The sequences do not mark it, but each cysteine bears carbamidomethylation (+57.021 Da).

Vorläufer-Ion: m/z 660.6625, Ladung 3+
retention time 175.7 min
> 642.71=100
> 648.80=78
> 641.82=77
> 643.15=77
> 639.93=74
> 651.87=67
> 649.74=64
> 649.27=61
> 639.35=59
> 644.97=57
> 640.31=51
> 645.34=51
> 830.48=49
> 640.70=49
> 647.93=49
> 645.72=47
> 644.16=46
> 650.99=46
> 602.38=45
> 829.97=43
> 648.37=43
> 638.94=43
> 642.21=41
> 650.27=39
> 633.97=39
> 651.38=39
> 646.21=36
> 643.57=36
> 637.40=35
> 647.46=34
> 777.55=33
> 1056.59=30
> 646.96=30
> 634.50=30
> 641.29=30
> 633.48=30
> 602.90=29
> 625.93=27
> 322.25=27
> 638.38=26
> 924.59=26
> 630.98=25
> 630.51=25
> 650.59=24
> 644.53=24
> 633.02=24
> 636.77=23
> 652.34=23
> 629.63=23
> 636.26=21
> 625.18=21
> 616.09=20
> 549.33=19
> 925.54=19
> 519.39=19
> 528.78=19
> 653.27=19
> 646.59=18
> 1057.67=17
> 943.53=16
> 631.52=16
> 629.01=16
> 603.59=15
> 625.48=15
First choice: DEENQDVLLFIDNIFR
Match confidence: 0.90
Modifications: none
Formula: C88H134N22O30
Monoisotopic mass: 1978.9636 Da
Bonds covered: 7 of 15
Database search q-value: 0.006
Residues whose order the peaks leave open: D1-Q5, V7-L8, I11-D12, N13-I14, F15-R16
Labelled peaks:
> 642.71=100 (?)
> 648.80=78 (?)
> 641.82=77 (?)
> 643.15=77 (?)
> 639.93=74 (?)
> 651.87=67 (?)
> 649.74=64 (?)
> 649.27=61 (?)
> 639.35=59 (?)
> 644.97=57 (?)
> 640.31=51 (?)
> 645.34=51 (?)
> 830.48=49 (?)
> 640.70=49 (?)
> 647.93=49 (?)
> 645.72=47 (?)
> 644.16=46 (?)
> 650.99=46 (?)
> 602.38=45 (b10++)
> 829.97=43 (b14++)
> 648.37=43 (?)
> 638.94=43 (?)
> 642.21=41 (?)
> 650.27=39 (?)
> 633.97=39 (?)
> 651.38=39 (?)
> 646.21=36 (?)
> 643.57=36 (?)
> 637.40=35 (?)
> 647.46=34 (?)
> 777.55=33 (y6)
> 1056.59=30 (b9)
> 646.96=30 (?)
> 634.50=30 (?)
> 641.29=30 (?)
> 633.48=30 (?)
> 602.90=29 (?)
> 625.93=27 (?)
> 322.25=27 (y2)
> 638.38=26 (?)
> 924.59=26 (y7)
> 630.98=25 (?)
> 630.51=25 (?)
> 650.59=24 (?)
> 644.53=24 (?)
> 633.02=24 (?)
> 636.77=23 (?)
> 652.34=23 (?)
> 629.63=23 (?)
> 636.26=21 (?)
> 625.18=21 (y10++)
> 616.09=20 (b5)
> 549.33=19 (y4)
> 925.54=19 (y7 isotope)
> 519.39=19 (y8++)
> 528.78=19 (b9++)
> 653.27=19 (?)
> 646.59=18 (?)
> 1057.67=17 (b9 isotope)
> 943.53=16 (b8)
> 631.52=16 (?)
> 629.01=16 (?)
> 603.59=15 (?)
> 625.48=15 (?)

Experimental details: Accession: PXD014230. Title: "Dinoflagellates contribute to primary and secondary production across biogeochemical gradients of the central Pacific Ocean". The sample: organism: marine plankton community; material: particulate biomass on filter; setting: 300 m depth; station: 5. Proteolytic enzyme: trypsin. Measured on Orbitrap Fusion. MS2 resolution: low (0.5 m/z tolerance).